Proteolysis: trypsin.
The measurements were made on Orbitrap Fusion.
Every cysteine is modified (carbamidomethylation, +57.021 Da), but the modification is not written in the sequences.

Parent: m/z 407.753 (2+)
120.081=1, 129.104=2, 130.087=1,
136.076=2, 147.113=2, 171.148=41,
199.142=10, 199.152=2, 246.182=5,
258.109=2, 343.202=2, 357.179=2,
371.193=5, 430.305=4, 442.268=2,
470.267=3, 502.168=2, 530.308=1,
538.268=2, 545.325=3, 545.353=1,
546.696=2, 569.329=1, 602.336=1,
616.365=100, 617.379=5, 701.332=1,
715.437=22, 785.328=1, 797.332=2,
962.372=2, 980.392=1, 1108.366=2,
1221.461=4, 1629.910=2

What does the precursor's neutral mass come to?
It comes to 813.491 Da, via (m/z − 1.00728) × 2.

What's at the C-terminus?
That is lysine (K).

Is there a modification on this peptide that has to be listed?
No, there is none to report.

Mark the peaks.
y6 616.365
a2 171.148
y7 715.437
b2 199.142
int. ADAI 371.193
y2 246.182
y4 430.305
y5 545.325
int. ADA 258.109
int. VADA 357.179
y1-H2O 129.104
y1 147.113
y1-NH3 130.087
b6 569.329

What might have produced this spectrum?
1. VVADAIVK | 0.99

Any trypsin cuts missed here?
There are none.

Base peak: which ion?
Identity of m/z 616.365: y6 - the last 6 residues (ADAIVK), charge 1+.